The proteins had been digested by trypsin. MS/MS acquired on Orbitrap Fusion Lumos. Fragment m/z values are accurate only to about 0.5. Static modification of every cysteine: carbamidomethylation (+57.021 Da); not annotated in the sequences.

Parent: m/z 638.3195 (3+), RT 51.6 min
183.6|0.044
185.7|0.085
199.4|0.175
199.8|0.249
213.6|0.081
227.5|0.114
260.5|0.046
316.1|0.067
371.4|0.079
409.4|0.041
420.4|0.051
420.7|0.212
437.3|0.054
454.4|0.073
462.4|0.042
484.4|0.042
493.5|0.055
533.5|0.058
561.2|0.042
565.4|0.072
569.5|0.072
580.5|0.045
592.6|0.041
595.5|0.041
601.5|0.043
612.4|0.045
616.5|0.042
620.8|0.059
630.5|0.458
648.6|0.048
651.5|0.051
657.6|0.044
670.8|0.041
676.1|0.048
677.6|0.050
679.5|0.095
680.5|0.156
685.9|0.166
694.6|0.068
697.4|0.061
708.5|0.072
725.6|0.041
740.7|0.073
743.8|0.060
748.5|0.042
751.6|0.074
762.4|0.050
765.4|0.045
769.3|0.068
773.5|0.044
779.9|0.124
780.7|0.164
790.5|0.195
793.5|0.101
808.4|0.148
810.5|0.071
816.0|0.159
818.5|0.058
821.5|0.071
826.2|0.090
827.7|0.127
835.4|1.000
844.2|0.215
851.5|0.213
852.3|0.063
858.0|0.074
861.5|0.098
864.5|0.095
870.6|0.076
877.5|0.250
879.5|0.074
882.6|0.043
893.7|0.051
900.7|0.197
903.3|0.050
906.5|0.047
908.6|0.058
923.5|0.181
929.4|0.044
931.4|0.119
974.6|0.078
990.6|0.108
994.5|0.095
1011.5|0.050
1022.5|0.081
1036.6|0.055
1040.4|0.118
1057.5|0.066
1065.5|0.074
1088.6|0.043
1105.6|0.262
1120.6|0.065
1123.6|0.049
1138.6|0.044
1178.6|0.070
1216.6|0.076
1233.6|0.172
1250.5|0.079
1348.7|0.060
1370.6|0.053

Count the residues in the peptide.
16 residues in total.

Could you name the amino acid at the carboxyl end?
Lysine, written K.

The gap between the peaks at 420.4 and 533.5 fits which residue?
The spacing comes out at 113.1. That corresponds to leucine or isoleucine (L/I), residue mass 113.1.

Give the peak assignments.
420.4 → y3 +CLK
533.5 → y4 +I
630.5 → y5 +P
790.5 → y6 +C
877.5 → y7 +S
990.6 → y8 +L
1105.6 → y9 +D
1233.6 → y10 +Q
1370.6 → y11 +H
685.9 → y11 2+
751.6 → y12 2+ +M
779.9 → y13 2+ +G
844.2 → y14 2+ +Q
900.7 → y15 2+ +I
680.5 → b6
808.4 → b7 +Q
923.5 → b8 +D
462.4 → b8 2+
1036.6 → b9 +L
1123.6 → b10 +S
827.7 → b14 2+
612.4 → y5-H2O
773.5 → y6-NH3
1088.6 → y9-NH3

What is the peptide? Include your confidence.
LIQGMHQDLSCPICLK
Estimated probability: 0.99

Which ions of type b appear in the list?
b6, b7, b8, b9, b10 and b14.

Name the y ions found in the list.
y3, y4, y5, y6, y7, y8, y9, y10, y11, y12, y13, y14 and y15.

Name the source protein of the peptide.
Tripartite motif-containing protein 72 (TRIM72, A0A6J0UQD9), residues 8 to 23.